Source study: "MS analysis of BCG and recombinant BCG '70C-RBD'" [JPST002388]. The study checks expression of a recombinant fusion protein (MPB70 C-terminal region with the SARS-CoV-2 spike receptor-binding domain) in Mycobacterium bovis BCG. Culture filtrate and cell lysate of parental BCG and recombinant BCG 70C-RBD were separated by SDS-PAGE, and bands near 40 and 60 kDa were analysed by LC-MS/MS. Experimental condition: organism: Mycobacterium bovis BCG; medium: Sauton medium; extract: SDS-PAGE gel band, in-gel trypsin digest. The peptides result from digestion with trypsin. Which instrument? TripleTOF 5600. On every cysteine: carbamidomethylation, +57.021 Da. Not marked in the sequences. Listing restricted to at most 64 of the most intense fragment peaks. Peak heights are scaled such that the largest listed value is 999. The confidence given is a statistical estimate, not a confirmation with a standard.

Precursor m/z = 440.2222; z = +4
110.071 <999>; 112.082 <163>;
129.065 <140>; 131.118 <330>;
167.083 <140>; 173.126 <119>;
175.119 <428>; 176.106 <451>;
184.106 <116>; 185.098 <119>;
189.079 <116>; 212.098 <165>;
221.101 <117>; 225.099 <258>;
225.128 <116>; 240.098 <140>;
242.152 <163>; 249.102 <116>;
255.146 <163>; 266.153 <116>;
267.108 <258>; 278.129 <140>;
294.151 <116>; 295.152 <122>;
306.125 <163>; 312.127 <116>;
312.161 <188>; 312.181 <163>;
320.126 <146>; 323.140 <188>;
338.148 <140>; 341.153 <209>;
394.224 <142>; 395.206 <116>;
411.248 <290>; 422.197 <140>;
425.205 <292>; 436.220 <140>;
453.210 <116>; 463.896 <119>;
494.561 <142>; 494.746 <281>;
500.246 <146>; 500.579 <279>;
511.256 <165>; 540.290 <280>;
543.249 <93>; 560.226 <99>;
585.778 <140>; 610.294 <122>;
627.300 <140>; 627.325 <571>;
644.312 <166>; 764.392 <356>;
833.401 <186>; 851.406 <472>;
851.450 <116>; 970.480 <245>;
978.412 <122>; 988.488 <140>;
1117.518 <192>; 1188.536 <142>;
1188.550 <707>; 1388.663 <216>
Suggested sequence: LQQTVAEHSHSEVHR
P(correct): 99%
PTMs: none
Elemental formula: C73H116N26O25
Monoisotopic mass: 1756.8605 Da
Precursor error: -0.5 ppm
Explained intensity: 56%
Bond coverage: 13 of 14
Neutral mass: 1756.860 Da
What each peak is: 110.071 (imm H); 1188.550 (y10); 627.325 (y5); 851.406 (y7); 175.119 (y1); 764.392 (y6); 411.248 (y3); 494.746 (y8 2+); 540.290 (y4); 225.099 (int. HS); 267.108 (int. EH); 970.480 (y8-H2O); 1388.663 (y12); 1117.518 (y9); 833.401 (y7-H2O); 644.312 (y11 2+); 242.152 (b2); 312.181 (y2); 394.224 (y3-NH3); 988.488 (y8); 338.148 (int. AEH); 585.778 (y10-H2O 2+); 295.152 (y2-NH3); 610.294 (y5-NH3); 225.128 (b2-NH3); 249.102 (int. EH-H2O); 312.127 (int. SHS); 453.210 (int. HSEV)